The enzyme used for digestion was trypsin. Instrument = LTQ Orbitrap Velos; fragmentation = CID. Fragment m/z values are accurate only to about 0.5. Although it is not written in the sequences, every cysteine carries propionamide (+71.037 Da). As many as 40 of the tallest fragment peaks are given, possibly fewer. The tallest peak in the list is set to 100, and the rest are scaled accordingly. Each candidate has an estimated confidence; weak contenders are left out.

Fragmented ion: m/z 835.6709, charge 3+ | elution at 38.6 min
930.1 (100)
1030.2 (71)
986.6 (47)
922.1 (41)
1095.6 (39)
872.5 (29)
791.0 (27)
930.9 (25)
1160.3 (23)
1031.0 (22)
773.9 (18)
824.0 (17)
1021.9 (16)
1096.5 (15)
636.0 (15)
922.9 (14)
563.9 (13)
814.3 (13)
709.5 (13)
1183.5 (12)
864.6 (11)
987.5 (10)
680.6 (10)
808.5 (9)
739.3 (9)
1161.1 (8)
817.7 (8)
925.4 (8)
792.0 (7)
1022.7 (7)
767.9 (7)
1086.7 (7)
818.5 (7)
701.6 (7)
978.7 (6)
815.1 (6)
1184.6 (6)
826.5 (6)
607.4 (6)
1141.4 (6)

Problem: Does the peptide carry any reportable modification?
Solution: Yes, the peptide has oxidation on M10 and oxidation on M14.

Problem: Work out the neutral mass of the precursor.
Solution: Neutral mass: 2503.991 Da; formula: (m/z − 1.00728) × 3.

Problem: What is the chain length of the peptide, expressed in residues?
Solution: The peptide is 22 residues long.

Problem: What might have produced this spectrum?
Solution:
1) GEEMSIDYYM[Oxidation]GSPM[Oxidation]ASEGHPER | 0.98

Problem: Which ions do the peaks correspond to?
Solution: y10++ 563.9, y11++ 607.4, y12++ 636.0, y13++ 709.5, b13++ 739.3, y20+++ 773.9, y14++ 791.0, y15++ 872.5, b8 925.4, y16++ 930.1, y17++ 986.6, y18++ 1030.2, y19-H2O++ 1086.7, y19++ 1095.6, y20++ 1160.3

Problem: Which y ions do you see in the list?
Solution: y10, y11, y12, y13, y14, y15, y16, y17, y18, y19 and y20.

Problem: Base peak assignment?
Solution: m/z 930.1 corresponds to y16++, i.e. the last 16 residues (DYYMGSPMASEGHPER), charge 2+.